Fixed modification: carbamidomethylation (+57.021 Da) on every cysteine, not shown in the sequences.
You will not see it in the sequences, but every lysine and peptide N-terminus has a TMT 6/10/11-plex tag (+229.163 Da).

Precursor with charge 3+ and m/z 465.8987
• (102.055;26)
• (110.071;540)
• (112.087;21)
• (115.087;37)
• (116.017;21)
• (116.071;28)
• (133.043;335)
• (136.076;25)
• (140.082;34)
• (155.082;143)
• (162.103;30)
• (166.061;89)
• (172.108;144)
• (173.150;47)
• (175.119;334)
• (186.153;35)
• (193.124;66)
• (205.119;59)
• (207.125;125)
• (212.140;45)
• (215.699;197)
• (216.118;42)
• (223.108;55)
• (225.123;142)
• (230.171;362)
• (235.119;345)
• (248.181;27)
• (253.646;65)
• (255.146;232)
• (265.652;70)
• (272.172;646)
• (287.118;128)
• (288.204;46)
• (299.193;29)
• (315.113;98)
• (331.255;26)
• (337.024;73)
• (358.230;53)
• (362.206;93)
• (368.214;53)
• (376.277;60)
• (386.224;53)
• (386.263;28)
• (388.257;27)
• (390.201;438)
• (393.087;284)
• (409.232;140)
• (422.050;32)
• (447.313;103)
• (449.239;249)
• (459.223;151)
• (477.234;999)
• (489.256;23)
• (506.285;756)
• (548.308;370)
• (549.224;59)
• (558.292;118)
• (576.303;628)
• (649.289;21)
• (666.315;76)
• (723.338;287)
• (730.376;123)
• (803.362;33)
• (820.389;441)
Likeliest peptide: CSVPGCPHPR [0.99]
Elemental formula: C55[13C]4H95N18[15N]O16S2; Calculated mass: 1394.6750 Da; Precursor mass error: -0.5 ppm; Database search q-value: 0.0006; Protein: INO80 complex subunit B (INO80B, Q9C086); Species: Homo sapiens; Measured neutral mass: 1394.674 Da; Residues the ladder does not order: none
Identified fragments: 110.07 -> imm. H, 112.09 -> imm. R-17, 133.04 -> imm. C(cam), 155.08 -> internal-PG, 175.12 -> y(1), 205.12 -> y(3)(2+), 207.13 -> internal-PH-28, 230.17 -> whole tag, 235.12 -> internal-PH, 253.65 -> y(4)(2+), 255.15 -> y(2)-17, 272.17 -> y(2), 315.11 -> internal-PGC, 362.21 -> a(1), 390.20 -> b(1), 409.23 -> y(3), 449.24 -> a(2), 459.22 -> b(2)-18, 477.23 -> b(2), 489.26 -> y(4)-17, 506.29 -> y(4), 548.31 -> a(3), 549.22 -> internal-PGCPH, 558.29 -> b(3)-18, 576.30 -> b(3), 649.29 -> y(5)-17, 666.32 -> y(5), 723.34 -> y(6), 730.38 -> b(5), 803.36 -> y(7)-17, 820.39 -> y(7)

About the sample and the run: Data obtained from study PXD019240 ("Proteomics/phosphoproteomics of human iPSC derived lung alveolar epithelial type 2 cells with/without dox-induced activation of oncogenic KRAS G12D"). The material is from Homo sapiens. The digestion used trypsin. Instrument: Q Exactive HF-X. The peak lists were processed by MaxQuant, which moves fragments of known charge to their 1+ m/z.